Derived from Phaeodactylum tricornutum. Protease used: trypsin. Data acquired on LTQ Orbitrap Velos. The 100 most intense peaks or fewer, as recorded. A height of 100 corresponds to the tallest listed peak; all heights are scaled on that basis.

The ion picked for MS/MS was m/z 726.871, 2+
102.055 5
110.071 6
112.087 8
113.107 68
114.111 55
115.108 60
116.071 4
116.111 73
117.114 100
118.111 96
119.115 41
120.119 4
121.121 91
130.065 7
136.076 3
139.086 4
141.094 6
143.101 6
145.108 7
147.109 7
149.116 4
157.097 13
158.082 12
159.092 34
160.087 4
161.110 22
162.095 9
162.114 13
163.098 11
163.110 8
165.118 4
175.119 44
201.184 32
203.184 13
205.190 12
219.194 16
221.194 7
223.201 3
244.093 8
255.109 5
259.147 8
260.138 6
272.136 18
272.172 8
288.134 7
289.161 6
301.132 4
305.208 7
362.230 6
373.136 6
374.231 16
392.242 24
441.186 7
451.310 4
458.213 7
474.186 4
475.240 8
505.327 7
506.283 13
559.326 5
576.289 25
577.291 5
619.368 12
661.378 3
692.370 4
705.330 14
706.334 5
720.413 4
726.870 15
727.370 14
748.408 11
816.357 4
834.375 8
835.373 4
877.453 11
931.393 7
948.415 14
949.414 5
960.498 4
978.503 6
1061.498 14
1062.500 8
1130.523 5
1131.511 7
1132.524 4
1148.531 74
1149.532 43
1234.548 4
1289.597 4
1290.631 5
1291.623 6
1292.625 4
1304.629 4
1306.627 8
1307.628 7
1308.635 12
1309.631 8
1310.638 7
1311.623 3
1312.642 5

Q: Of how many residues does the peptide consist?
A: Peptide length = 9 residues.

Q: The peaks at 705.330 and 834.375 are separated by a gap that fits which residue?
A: They sit 129.045 apart, and that matches glutamate (E) (residue mass 129.043).

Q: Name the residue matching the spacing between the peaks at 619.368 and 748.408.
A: Subtraction gives 129.040, which matches the residue mass of glutamate (E) (129.043).

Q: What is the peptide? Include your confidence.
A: {"[iTRAQ8plex]-SLNEETWNR": "very strong, 99%"}

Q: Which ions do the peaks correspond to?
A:
175.12 y(1)
289.16 y(2)
475.24 y(3)
576.29 y(4)
705.33 y(5)
834.38 y(6)
948.42 y(7)
1061.50 y(8)
392.24 b(1)
505.33 b(2)
619.37 b(3)
748.41 b(4)
877.45 b(5)
978.50 b(6)
272.14 y(2)-NH3
458.21 y(3)-NH3
816.36 y(6)-H2O
931.39 y(7)-NH3
960.50 b(6)-H2O
720.41 a(4)
726.87 p++
373.14 int(NEE)
102.06 imm(E)
112.09 imm(R-NH3)
159.09 imm(W)
113.11 reporter
114.11 reporter
115.11 reporter
116.11 reporter
117.11 reporter
118.11 reporter
119.12 reporter
120.12 reporter
121.12 reporter
577.29 y(4) iso1
706.33 y(5) iso1
727.37 p++ iso1
835.37 y(6) iso1
949.41 y(7) iso1
1062.50 y(8) iso1